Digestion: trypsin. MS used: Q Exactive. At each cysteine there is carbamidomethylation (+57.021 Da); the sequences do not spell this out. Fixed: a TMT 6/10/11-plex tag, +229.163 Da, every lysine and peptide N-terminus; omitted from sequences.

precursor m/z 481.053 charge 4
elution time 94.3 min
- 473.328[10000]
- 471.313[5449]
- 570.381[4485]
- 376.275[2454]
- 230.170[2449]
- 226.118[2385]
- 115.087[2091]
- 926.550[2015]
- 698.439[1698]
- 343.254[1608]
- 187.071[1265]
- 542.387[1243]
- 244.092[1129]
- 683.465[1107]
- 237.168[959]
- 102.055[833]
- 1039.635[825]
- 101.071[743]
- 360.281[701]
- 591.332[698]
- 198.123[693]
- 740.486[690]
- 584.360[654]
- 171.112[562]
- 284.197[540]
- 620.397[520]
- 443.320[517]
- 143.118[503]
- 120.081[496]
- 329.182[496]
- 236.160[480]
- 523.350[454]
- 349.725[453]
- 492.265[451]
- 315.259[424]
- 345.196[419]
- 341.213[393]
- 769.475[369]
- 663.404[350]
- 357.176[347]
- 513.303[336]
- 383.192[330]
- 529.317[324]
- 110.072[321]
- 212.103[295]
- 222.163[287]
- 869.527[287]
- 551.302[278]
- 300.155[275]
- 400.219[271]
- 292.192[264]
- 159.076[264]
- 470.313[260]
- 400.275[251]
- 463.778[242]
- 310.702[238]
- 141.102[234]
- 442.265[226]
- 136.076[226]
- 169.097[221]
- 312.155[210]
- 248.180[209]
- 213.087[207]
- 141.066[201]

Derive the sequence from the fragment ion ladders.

For precursor m/z 481.053 and charge 4+: neutral mass 1920.183 Da.

y series, C-terminal end first, starting from the mass of water plus a proton (19.018):
y1 376.275: +357.257 = K(+229.16)
y2 473.328: +97.053 = P
y4 698.439: +225.111 = tentatively P + Q, order unknown
y5 769.475: +71.036 = A
Interval from the last y ion to the full peptide (MH+): 1151.72 = an open gap

The b-ion series, read from the N-terminus, with a start of 1.007 (one proton):
b1 343.254: +342.247 = L/I with the terminal +229.16
b2 471.313: +128.059 = Q
b3 570.381: +99.068 = V
b4 683.465: +113.084 = L/I
b5 740.486: +57.021 = G
b6 869.527: +129.041 = E
b7 926.550: +57.023 = G
b8 1039.635: +113.085 = L/I

The complement of y 769.475 lies 113.09 from b 1039.635: L/I

The steps fix LQVLGEGLLA[gap 225.111]PK, where a mass stands for residues that they leave open. I and L are not distinguished.

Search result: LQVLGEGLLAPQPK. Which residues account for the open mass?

225.111 Da is PQ, whose residues add up to 225.111.
The peptide's calculated mass is 1920.181 Da.

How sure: confident
Ions assigned: y1+ = 376.275 | y2+ = 473.328 | y2++ = 237.168 | y4+ = 698.439 | y4++ = 349.725 | y5+ = 769.475 | b1+ = 343.254 | b2+ = 471.313 | b3+ = 570.381 | b4+ = 683.465 | b5+ = 740.486 | b6+ = 869.527 | b7+ = 926.550 | b8+ = 1039.635 | y3-NH3+ = 584.360 | y4-NH3++ = 341.213 | a1+ = 315.259 | a2+ = 443.320 | a3+ = 542.387 | AP-CO internal = 141.102 | LG-CO internal = 143.118 | GE-CO internal = 159.076 | AP internal = 169.097 | LG internal = 171.112 | GE internal = 187.071 | PQ-CO internal = 198.123 | PQ internal = 226.118 | GEG internal = 244.092 | GLL internal = 284.197 | LGE internal = 300.155 | LGEG internal = 357.176 | Q immonium = 101.071 | E immonium = 102.055 | tag ion = 230.170